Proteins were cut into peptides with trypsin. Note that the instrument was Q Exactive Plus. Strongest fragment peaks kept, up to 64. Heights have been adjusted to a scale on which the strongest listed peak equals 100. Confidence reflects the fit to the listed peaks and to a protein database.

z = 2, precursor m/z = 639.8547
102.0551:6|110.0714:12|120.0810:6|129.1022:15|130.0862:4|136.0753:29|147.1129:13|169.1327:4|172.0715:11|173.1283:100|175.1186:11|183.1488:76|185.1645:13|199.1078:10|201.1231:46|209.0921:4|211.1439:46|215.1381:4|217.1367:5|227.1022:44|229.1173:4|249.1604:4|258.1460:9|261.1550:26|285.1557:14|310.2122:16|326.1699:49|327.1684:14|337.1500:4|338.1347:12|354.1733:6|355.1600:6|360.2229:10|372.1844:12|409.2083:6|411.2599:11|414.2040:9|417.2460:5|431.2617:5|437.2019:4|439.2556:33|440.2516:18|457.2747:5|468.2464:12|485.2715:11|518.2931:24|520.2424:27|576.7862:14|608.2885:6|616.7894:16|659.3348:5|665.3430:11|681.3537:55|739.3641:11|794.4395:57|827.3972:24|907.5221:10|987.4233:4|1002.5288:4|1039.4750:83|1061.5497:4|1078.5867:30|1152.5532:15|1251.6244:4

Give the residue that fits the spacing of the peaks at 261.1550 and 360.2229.
The spacing comes out at 99.0679. That corresponds to valine (V), residue mass 99.0684.

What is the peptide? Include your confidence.
SLGNLLYSAVNK (firm, 99%)

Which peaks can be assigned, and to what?
* 147.11 = y1
* 261.16 = y2
* 360.22 = y3
* 431.26 = y4
* 518.29 = y5
* 681.35 = y6
* 794.44 = y7
* 907.52 = y8
* 1078.59 = y10
* 201.12 = b2
* 258.15 = b3
* 372.18 = b4
* 485.27 = b5
* 129.10 = y1-H2O
* 130.09 = y1-NH3
* 354.17 = b4-H2O
* 355.16 = b4-NH3
* 468.25 = b5-NH3
* 173.13 = a2
* 457.27 = a5
* 172.07 = int. GN
* 285.16 = int. LGN
* 136.08 = immonium Y